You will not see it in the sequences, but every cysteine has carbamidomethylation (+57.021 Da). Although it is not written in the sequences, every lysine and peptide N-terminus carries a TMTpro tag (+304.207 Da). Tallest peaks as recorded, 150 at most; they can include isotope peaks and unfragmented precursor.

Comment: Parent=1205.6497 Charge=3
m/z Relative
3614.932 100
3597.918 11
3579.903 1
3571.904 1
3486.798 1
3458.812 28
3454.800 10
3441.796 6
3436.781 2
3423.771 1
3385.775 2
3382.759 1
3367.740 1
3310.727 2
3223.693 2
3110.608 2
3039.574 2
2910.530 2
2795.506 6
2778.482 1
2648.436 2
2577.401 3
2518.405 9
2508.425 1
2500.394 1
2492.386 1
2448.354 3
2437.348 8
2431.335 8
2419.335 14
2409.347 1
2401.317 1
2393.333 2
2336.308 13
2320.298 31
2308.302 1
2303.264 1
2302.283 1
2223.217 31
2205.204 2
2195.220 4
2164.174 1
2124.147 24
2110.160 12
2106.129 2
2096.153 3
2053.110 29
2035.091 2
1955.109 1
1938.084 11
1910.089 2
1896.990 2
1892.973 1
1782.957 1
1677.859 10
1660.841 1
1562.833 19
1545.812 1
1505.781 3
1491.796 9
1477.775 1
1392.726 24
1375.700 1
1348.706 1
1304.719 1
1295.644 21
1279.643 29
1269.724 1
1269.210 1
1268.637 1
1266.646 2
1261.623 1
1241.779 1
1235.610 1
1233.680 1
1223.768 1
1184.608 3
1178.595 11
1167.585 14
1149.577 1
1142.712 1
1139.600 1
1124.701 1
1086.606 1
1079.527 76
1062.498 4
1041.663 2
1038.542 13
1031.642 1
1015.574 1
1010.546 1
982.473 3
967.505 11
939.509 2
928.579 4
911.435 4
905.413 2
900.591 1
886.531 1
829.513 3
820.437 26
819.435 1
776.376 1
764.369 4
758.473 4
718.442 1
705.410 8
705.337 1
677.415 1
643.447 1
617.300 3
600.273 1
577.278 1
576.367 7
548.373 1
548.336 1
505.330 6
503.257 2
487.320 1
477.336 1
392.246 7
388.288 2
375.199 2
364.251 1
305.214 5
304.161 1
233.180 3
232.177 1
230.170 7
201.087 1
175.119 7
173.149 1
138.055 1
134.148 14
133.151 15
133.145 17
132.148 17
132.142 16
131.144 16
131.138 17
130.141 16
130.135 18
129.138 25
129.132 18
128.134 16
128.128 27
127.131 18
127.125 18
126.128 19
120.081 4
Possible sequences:
* SLAEDFAEQPIKDAVITVPAFFNQAER | almost certain
Calculated mass: 3613.9277 Da
Explained intensity: 89%
Cleavages seen: 25 of 26
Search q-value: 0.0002
Source protein: Hypoxia up-regulated protein 1 (Hyou1, Q63617)
Protein positions: 159-185
Observed mass: 3613.927 Da
Residues the ladder does not order: P10-I11
Assignments: 3614.932 is p, 1079.527 is y9, 2223.217 is b15, 2320.298 is y18, 2053.110 is b13, 1279.643 is y11, 128.128 is reporter ion, 820.437 is b5, 129.138 is reporter ion, 2124.147 is b14, 1392.726 is y12, 1295.644 is b9, 126.128 is reporter ion, 1562.833 is y14, 130.135 is reporter ion, 129.132 is reporter ion, 127.131 is reporter ion, 127.125 is reporter ion, 131.138 is reporter ion, 133.145 is reporter ion, 132.148 is reporter ion, 130.141 is reporter ion, 128.134 is reporter ion, 132.142 is reporter ion, 131.144 is reporter ion, 133.151 is reporter ion, 2419.335 is b17-18, 1167.585 is b8, 134.148 is reporter ion, 2336.308 is b16, 1038.542 is b7, 2110.160 is y16, 1178.595 is y10, 1938.084 is b12, 967.505 is b6, 1677.859 is y15, 1491.796 is y13, 2518.405 is b18-18, 2437.348 is b17, 705.410 is b4, 2431.335 is y19-17, 576.367 is b3, 175.119 is y1, 392.246 is b1, 505.330 is b2, 2795.506 is y22, 305.214 is tag ion, 764.369 is y6, 2195.220 is a15, 120.081 is immonium F, 1062.498 is y9-17, 911.435 is y7, 758.473 is internal-PIKD, 928.579 is internal-PIKDAV, 2448.354 is y19, 1505.781 is b11, 829.513 is internal-PIKDA, 2577.401 is y20, 617.300 is y5, 982.473 is y8, 2096.153 is a14, 2648.436 is y21, 2205.204 is b15-18, 1910.089 is a12, 2910.530 is y23, 2106.129 is b14-18, 939.509 is a6, 2035.091 is b13-18, 3039.574 is y24, 3110.608 is y25, 503.257 is y4, 3223.693 is y26, 375.199 is y3, 643.447 is internal-PIK, 477.336 is a2, 600.273 is y5-17, 2308.302 is a16, 677.415 is a4, 487.320 is b2-18, 1660.841 is y15-17, 1261.623 is y11-18, 1010.546 is a7, 548.373 is a3, 705.337 is internal-PAFFNQ, 718.442 is internal-KDAV, 3423.771 is b26-17, 1545.812 is y14-17, 201.087 is internal-AE, 304.161 is y2, 2302.283 is y18-18, 548.336 is internal-KD, 364.251 is a1, 2778.482 is y22-17, 577.278 is internal-PAFFN, 2409.347 is a17, 1149.577 is b8-18, 1375.700 is y12-17

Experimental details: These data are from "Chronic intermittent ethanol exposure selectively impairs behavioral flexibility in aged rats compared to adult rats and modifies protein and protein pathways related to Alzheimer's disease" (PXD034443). The sample was sourced from Rattus norvegicus. Sample details: material: hippocampus; time: young adult (8 weeks old at start); tmt mix: ethanol gavage and water gavage rats; fraction: 5. The proteins were cleaved with trypsin. The mass spectrometer was Q Exactive HF.